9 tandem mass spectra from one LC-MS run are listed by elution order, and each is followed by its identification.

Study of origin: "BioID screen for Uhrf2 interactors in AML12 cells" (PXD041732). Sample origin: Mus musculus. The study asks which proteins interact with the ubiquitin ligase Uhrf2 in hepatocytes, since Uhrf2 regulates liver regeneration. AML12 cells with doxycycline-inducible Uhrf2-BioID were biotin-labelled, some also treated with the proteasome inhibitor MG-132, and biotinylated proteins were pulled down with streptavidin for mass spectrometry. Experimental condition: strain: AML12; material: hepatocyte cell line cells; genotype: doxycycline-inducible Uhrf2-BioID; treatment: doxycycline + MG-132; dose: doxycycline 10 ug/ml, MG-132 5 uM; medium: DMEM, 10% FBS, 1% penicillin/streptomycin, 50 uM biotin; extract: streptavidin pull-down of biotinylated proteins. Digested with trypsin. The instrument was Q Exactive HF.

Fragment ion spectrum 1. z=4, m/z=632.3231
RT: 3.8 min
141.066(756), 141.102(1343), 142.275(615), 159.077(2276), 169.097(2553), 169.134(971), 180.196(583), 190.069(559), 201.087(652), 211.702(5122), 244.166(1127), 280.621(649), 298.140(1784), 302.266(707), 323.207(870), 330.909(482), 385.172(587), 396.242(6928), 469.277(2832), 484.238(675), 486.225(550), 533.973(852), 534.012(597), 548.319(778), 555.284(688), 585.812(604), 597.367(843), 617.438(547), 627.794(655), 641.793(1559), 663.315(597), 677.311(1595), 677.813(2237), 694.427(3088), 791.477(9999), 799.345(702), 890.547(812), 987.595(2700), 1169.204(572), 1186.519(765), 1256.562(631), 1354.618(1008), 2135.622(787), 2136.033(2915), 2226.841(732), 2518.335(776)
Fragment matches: 141.102 (internal AP-CO), 159.077 (a2+), 169.097 (internal AP), 201.087 (internal AE), 244.166 (y2+), 298.140 (internal PAE), 323.207 (internal PPK), 385.172 (internal PAES), 396.242 (y7++), 469.277 (y4+), 484.238 (internal PAESV), 548.319 (internal PPKPQ), 597.367 (y5+), 677.813 (b13++), 694.427 (y6+), 791.477 (y7+), 890.547 (y8+), 987.595 (y9+), 1354.618 (b13+)
Rank 1: DAPAESVAYHAQNNAPVPPKPQPK
Estimated confidence: 90%
Other contenders: none found
Explained intensity: 62% | Observed mass: 2525.263 Da

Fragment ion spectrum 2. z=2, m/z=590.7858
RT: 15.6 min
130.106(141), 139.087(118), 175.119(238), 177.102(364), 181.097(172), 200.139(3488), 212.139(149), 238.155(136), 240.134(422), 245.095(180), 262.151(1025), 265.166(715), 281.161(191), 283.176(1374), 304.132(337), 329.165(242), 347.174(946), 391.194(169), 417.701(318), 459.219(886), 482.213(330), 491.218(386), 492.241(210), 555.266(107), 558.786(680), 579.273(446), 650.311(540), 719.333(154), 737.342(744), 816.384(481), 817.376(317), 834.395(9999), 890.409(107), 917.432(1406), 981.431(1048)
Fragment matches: 175.119 (y1+), 200.139 (b2+), 245.095 (internal M(+15.99)P), 262.151 (y2+), 283.176 (b3-CH4SO+), 329.165 (b3-H2O+), 347.174 (b3+), 391.194 (y3+), 417.701 (y8++), 459.219 (y9-CH4SO++), 482.213 (y9-H2O++), 491.218 (y9++), 492.241 (y4+), 555.266 (y10++), 558.786 (precursor-CH4SO++), 579.273 (y5+), 650.311 (y6+), 719.333 (y7-H2O+), 737.342 (y7+), 816.384 (y8-H2O+), 817.376 (y8-NH3+), 834.395 (y8+), 917.432 (y9-CH4SO+), 981.431 (y9+)
Rank 1: AKM(+15.99)PSASTESR
Estimated confidence: 99%
Other contenders: none found
Explained intensity: 90% | Observed mass: 1179.557 Da

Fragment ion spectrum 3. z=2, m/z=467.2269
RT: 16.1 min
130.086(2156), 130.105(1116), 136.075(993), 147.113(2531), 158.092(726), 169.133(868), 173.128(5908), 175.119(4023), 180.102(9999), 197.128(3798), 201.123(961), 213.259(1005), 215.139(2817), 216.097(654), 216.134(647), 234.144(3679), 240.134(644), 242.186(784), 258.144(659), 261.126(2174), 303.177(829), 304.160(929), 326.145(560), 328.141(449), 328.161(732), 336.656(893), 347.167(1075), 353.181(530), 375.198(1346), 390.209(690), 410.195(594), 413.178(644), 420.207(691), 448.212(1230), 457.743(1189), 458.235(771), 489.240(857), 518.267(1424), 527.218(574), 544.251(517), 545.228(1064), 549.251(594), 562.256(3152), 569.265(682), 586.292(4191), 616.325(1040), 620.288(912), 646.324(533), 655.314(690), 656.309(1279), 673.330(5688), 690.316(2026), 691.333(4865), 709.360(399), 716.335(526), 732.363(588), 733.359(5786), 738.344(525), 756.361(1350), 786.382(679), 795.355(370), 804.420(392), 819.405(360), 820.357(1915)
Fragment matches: 130.086 (y1-NH3+), 147.113 (y1+), 197.128 (b2-CH4SO+), 261.126 (b2+), 326.145 (internal PNN), 328.161 (y6-H2O++), 375.198 (y3+), 413.178 (internal SPNN), 489.240 (y4+), 569.265 (y5-NH3+), 586.292 (y5+), 655.314 (y6-H2O+), 673.330 (y6+), 756.361 (y7-CH4SO+), 820.357 (y7+)
Rank 1: IM(+15.99)SPNNNK
Estimated confidence: 99%
Other contenders: none found
Explained intensity: 29% | Observed mass: 932.439 Da

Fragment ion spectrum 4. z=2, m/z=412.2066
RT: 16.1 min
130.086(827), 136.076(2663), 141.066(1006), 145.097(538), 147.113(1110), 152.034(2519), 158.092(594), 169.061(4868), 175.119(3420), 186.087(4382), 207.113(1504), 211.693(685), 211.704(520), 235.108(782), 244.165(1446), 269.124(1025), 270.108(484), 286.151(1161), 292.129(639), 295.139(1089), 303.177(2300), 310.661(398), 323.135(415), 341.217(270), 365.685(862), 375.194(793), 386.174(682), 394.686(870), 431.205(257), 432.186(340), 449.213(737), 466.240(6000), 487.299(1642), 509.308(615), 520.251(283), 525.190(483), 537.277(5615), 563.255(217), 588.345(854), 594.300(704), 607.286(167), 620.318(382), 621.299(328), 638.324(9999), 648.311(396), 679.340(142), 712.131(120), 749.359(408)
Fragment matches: 136.076 (imm. Y), 158.092 (a2+), 169.061 (b2-NH3+), 175.119 (y1+), 186.087 (b2+), 207.113 (internal AY-CO), 235.108 (internal AY), 269.124 (b3-H2O+), 270.108 (b3-NH3+), 286.151 (y2-NH3+), 292.129 (internal YQ), 303.177 (y2+), 310.661 (y5-H2O++), 449.213 (y3-NH3+), 466.240 (y3+), 520.251 (y4-NH3+), 537.277 (y4+), 620.318 (y5-H2O+), 621.299 (y5-NH3+), 638.324 (y5+), 749.359 (y6-NH3+)
Rank 1: GQTAYQR
Estimated confidence: 99%
Other contenders: none found
Explained intensity: 71% | Observed mass: 822.399 Da

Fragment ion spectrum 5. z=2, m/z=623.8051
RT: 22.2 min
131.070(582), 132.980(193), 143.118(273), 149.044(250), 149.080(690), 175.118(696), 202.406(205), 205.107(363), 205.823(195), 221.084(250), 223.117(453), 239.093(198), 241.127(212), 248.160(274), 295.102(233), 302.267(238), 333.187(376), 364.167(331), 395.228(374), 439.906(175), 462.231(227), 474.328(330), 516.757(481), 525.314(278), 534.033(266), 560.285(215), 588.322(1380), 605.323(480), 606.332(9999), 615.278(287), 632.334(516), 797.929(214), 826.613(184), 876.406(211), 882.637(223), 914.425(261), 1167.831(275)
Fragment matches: 175.118 (y1+), 333.187 (y3+), 462.231 (y4+), 516.757 (y9++), 615.278 (b5+), 632.334 (y6+), 876.406 (y8+), 914.425 (b8+)
Rank 1: VDREDGIEGTR
Estimated confidence: 90%
Other contenders: none found
Explained intensity: 14% | Observed mass: 1245.596 Da

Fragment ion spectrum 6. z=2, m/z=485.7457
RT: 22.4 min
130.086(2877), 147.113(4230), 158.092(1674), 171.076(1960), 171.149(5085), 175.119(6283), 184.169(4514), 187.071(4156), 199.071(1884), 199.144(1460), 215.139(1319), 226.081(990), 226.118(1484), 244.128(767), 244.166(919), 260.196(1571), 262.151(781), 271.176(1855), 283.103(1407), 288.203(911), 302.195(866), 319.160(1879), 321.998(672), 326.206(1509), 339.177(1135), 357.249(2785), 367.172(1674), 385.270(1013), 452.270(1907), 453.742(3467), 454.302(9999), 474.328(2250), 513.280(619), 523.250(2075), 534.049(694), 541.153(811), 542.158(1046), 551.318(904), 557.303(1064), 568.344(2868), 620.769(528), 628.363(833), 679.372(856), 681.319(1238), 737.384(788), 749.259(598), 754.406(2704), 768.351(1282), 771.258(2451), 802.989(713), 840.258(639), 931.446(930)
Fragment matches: 130.086 (y1-NH3+), 147.113 (y1+), 199.071 (b2-H2O+), 260.196 (y2+), 357.249 (y3+), 454.302 (y4+), 551.318 (y5-NH3+), 568.344 (y5+), 679.372 (y6-H2O+), 737.384 (y7-NH3+), 754.406 (y7+)
Rank 1: ESGENPPLK
Estimated confidence: 99%
Other contenders: none found
Explained intensity: 32% | Observed mass: 969.477 Da

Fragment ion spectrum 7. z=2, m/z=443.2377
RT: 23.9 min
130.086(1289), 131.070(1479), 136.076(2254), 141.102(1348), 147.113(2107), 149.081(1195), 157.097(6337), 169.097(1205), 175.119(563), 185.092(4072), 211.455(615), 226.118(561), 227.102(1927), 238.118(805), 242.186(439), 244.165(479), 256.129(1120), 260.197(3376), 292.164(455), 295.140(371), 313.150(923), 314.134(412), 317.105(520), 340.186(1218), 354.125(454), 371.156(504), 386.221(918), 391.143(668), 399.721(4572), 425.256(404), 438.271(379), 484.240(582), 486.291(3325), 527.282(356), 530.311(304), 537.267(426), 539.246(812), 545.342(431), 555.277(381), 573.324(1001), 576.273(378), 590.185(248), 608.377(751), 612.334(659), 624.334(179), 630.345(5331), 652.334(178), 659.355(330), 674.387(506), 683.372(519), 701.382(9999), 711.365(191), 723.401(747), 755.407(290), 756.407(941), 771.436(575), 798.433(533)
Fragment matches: 130.086 (y1-NH3+), 141.102 (internal PA-CO), 147.113 (y1+), 157.097 (a2+), 169.097 (internal PA), 185.092 (b2+), 226.118 (internal PAG), 227.102 (internal PE), 238.118 (b3-H2O+), 242.186 (y2-H2O+), 256.129 (b3+), 260.197 (y2+), 295.140 (b4-H2O+), 313.150 (b4+), 314.134 (internal SPE), 340.186 (internal PEL), 371.156 (internal GSPE), 399.721 (y8++), 486.291 (y4+), 539.246 (internal PAGSPE), 573.324 (y5+), 612.334 (y6-H2O+), 630.345 (y6+), 683.372 (y7-H2O+), 701.382 (y7+), 798.433 (y8+)
Rank 1: SPAGSPELK
Estimated confidence: 99%
Other contenders: none found
Explained intensity: 75% | Observed mass: 884.461 Da

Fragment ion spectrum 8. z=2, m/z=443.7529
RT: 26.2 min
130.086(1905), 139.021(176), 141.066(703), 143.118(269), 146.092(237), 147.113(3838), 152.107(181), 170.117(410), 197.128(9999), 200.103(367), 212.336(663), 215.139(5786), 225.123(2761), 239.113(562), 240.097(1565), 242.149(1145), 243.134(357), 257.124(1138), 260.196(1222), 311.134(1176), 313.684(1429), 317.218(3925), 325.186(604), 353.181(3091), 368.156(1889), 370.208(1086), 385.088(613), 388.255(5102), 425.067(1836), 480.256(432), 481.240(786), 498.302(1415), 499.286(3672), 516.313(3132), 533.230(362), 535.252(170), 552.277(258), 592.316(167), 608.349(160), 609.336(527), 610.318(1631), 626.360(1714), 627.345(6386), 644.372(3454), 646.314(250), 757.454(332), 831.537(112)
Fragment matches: 130.086 (y1-NH3+), 147.113 (y1+), 200.103 (internal QA), 215.139 (a2+), 225.123 (b2-H2O+), 242.149 (internal LQ), 243.134 (b2+), 257.124 (internal QQ), 260.196 (y2+), 317.218 (y3+), 353.181 (b3-H2O+), 370.208 (internal LQQ), 388.255 (y4+), 481.240 (b4-H2O+), 499.286 (y5-NH3+), 516.313 (y5+), 552.277 (b5-H2O+), 627.345 (y6-NH3+), 644.372 (y6+), 757.454 (y7+)
Rank 1: ELQQAGLK
Estimated confidence: 99%
Other contenders: none found
Explained intensity: 63% | Observed mass: 885.491 Da

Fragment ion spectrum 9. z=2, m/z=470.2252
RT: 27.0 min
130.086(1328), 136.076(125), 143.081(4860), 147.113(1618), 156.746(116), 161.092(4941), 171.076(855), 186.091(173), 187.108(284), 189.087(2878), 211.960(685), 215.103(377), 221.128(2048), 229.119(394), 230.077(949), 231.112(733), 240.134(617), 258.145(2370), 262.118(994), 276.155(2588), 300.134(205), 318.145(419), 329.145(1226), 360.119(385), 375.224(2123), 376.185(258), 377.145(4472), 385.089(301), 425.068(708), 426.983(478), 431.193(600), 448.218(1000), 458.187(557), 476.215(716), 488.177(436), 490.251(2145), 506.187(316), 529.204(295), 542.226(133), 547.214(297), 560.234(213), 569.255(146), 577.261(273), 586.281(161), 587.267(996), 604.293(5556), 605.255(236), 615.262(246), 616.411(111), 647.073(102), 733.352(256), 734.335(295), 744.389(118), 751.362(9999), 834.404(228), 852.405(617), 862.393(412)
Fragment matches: 130.086 (y1-NH3+), 147.113 (y1+), 161.092 (a2+), 171.076 (b2-H2O+), 187.108 (internal DV-CO), 189.087 (b2+), 215.103 (internal DV), 229.119 (internal VE), 230.077 (internal ND), 258.145 (y2-H2O+), 262.118 (internal FN), 276.155 (y2+), 318.145 (b3-H2O+), 329.145 (internal NDV), 375.224 (y3+), 376.185 (y6++), 377.145 (internal FND), 458.187 (internal NDVE), 476.215 (internal FNDV), 490.251 (y4+), 547.214 (b5-H2O+), 586.281 (y5-H2O+), 587.267 (y5-NH3+), 604.293 (y5+), 733.352 (y6-H2O+), 734.335 (y6-NH3+), 751.362 (y6+), 834.404 (y7-H2O+), 852.405 (y7+)
Rank 1: STFNDVEK
Estimated confidence: 99%
Other contenders: none found
Explained intensity: 76% | Observed mass: 938.436 Da